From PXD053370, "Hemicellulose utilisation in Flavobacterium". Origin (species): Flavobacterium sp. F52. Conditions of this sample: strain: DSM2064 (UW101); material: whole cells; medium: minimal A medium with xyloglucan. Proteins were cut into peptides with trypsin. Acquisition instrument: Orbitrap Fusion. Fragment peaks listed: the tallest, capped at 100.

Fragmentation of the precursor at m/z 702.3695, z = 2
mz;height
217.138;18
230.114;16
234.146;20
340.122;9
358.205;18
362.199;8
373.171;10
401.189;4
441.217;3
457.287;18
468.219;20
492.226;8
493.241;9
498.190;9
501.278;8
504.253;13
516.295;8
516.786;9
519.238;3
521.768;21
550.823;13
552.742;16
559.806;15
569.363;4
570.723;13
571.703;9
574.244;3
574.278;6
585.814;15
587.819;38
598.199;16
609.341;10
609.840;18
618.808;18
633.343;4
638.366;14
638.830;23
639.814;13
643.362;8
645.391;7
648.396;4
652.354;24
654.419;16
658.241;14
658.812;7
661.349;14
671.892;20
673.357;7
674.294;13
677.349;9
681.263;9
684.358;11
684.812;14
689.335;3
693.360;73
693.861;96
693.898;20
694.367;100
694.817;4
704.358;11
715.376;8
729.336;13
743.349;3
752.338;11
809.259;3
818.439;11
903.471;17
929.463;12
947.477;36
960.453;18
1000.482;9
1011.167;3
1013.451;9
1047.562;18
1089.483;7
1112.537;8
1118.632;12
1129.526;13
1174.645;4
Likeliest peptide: TQKVENITQQSK
Estimated probability: 0.85
Molecular formula: C58H102N18O22
Error: -12.2 ppm
Neutral mass: 1402.724 Da
Assigned peaks: 230.114 -> b2 | 234.146 -> y2 | 358.205 -> b3 | 362.199 -> y3 | 574.278 -> y5-NH3 | 585.814 -> b10^2+ | 587.819 -> y10^2+ | 693.360 -> prec-H2O^2+ | 693.861 -> prec-NH3^2+ | 694.367 -> prec-NH3^2+ isotope | 818.439 -> y7 | 929.463 -> y8-H2O | 947.477 -> y8 | 1174.645 -> y10